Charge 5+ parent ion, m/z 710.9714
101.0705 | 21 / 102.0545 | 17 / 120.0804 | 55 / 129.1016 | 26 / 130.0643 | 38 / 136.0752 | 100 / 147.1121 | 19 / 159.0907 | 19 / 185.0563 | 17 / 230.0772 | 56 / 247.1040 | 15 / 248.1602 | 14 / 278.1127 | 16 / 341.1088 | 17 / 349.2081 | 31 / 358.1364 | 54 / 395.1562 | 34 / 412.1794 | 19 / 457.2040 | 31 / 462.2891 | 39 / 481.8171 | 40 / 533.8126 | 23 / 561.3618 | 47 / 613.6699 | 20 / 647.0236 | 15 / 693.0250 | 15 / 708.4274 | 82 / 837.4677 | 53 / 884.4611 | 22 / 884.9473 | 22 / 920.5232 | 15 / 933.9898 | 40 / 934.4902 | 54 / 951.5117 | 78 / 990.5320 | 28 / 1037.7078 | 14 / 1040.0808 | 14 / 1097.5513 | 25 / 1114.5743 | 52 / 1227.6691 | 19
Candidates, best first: {"DNQVVQLHPSTVLDHKPEWVLYNEFVLTTK selected as M+1": "80%", "DNQVVQ(+0.98)LHPSTVLDHKPEWVLYNEFVLTTK": "10%"}
The extra dalton could be deamidation or an isotope peak.
Protein match: ATP-dependent RNA helicase DHX15 (DHX15, O43143); Residues: 715-744; Taxon: Homo sapiens
Labelled peaks for the first candidate: {"136.0752": "immonium Y", "708.4274": "y6", "951.5117": "y8", "230.0772": "b2", "120.0804": "immonium F", "358.1364": "b3", "934.4902": "b8", "837.4677": "y7", "1114.5743": "y9", "561.3618": "y5", "933.9898": "y15²⁺", "462.2891": "y4", "457.2040": "b4", "349.2081": "y3", "129.1016": "y1-H2O", "1097.5513": "y9-NH3", "101.0705": "immonium Q", "147.1121": "y1", "1227.6691": "y10", "159.0907": "immonium W", "341.1088": "b3-NH3", "102.0545": "immonium E", "278.1127": "internal YN", "248.1602": "y2"}

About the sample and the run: Species: Homo sapiens. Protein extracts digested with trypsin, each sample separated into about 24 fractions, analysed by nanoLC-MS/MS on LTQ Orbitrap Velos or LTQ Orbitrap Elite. Protein cleavage by trypsin. The fragmentation method was HCD.